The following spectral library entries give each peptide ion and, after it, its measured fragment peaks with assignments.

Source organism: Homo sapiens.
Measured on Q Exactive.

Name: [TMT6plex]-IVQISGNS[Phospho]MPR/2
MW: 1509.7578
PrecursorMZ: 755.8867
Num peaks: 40
102.055 96
110.072 62
112.087 42 immonium R-NH3
115.087 39
120.081 74
136.076 68
138.055 36
140.082 62
158.092 62 y1-NH3
173.149 44
175.119 148 y1
175.156 37
176.160 63
188.159 55
212.139 62
230.170 999 tag ion
248.181 72
255.145 177 y2-NH3
272.172 217 y2
302.466 51
315.259 261 a1
343.254 365 b1
370.229 46
376.275 368
403.211 71 y3
442.322 178 b2
472.234 35 y4-H3PO4
473.329 174
570.381 195 b3
669.415 46
683.466 64 b4
695.378 30
706.896 148 precursor-H3PO4²⁺
730.328 70 y7-H3PO4
770.497 24 b5
843.414 48 y8-H3PO4
971.477 47 y9-H3PO4
1070.542 152 y10-H3PO4
1254.663 54
1255.658 124
How sure: highly likely